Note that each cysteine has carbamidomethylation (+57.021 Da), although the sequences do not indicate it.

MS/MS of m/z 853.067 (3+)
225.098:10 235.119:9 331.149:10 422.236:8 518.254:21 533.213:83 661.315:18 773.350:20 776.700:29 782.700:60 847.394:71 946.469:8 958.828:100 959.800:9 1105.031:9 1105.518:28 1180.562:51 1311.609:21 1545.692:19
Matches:
1) NPHSFINTTPHMSFVWGDDNIK (confidence 0.90)
Theoretical neutral mass: 2556.1856 Da
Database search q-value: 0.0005
Measured neutral mass: 2556.179 Da
Residues whose order the peaks leave open: N1-P2, S4-T9, P10-H11, S13-F14, G17-K22
What each peak is: 661.32 = y6, 847.39 = y7, 946.47 = y8, 1180.56 = y10, 1311.61 = y11, 1545.69 = y13, 773.35 = y13^2, 1105.03 = y19^2, 782.70 = y20^3, 331.15 = b3-H2O

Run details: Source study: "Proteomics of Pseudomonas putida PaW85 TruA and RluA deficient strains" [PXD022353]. Sample from Pseudomonas putida KT2440. Experimental condition: strain: PaW85 (KT2440 isogenic); material: whole cells; genotype: rluA deletion; medium: M9 glucose + casamino acids; time: mid-log phase. The protease here was trypsin. Instrument of acquisition: LTQ Orbitrap XL.